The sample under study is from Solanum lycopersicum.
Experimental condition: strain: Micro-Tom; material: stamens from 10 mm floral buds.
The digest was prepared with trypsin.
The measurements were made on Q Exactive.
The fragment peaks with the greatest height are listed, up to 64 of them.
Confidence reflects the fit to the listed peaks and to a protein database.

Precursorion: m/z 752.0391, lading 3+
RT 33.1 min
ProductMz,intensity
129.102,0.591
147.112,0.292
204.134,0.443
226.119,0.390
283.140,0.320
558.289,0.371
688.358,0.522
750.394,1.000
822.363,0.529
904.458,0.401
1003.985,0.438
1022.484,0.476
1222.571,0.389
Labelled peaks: y1-H2O+ at 129.102 | y1+ at 147.112 | y2+ at 204.134 | internal PQ at 226.119 | internal QPG at 283.140 | b12-H2O++ at 558.289 | b8+ at 750.394 | y7+ at 822.363 | b10+ at 904.458 | y9+ at 1022.484 | y11+ at 1222.571
What it could be:
1. AGNGPKPQPGQTVTVHC(cam)TGYGK [good]
Intensity explained: 84%; Backbone bonds with an ion: 7 of 21; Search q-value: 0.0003; Taxon: Solanum lycopersicum; Precursor neutral mass: 2253.095 Da; Residues whose order the peaks leave open: A1-Q8, P9-G10, T12-V13, T14-V15, H16-Y20